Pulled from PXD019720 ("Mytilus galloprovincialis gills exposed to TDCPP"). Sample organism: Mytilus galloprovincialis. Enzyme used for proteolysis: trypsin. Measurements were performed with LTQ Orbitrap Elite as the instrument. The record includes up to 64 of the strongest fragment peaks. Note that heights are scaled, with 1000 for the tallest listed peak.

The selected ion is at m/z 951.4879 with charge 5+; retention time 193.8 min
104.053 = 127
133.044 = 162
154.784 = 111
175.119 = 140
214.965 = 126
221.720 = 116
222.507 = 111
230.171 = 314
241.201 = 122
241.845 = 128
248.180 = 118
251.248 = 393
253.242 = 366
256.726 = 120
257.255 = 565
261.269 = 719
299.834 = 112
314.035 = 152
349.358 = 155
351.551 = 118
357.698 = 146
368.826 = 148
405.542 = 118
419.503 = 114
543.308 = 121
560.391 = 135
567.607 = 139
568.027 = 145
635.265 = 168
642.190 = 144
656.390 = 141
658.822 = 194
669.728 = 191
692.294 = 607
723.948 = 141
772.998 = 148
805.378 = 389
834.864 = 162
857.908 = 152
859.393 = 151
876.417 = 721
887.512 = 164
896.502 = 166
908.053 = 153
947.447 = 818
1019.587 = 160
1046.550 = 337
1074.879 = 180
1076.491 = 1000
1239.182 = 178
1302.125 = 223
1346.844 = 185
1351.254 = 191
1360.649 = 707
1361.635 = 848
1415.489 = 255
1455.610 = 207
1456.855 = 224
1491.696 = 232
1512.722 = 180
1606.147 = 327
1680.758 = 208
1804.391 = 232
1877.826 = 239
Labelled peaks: 1076.491 y9 | 947.447 y8 | 876.417 y7 | 1360.649 y13 | 692.294 y5 | 805.378 y6 | 1046.550 b7 | 230.171 intact tag | 1491.696 y14 | 635.265 y4 | 133.044 immonium C(cam) | 859.393 y7-NH3 | 656.390 b4 | 175.119 y1 | 104.053 immonium M | 543.308 b3
Proposed peptide: (+229.16)-GQQIFQDVENC(+57.02)K(+229.16)K(+229.16)PVVAAIMGTC(+57.02)MGGGLEAALGC(+57.02)HYR 90%
Molecular formula: C196[13C]12H337N54[15N]3O59S5 | Monoisotopic mass: 4752.4039 Da | Error: -0.2 ppm | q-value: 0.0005 | Source protein: Trifunctional enzyme subunit alpha, mitochondrial (MGAL_10B033388, A0A8B6CMG1) | Residues: 122-158 | Precursor neutral mass: 4752.403 Da | Order not shown by the fragments: G1-Q3, F5-D7, V8-C23, G25-L28, C34-Y36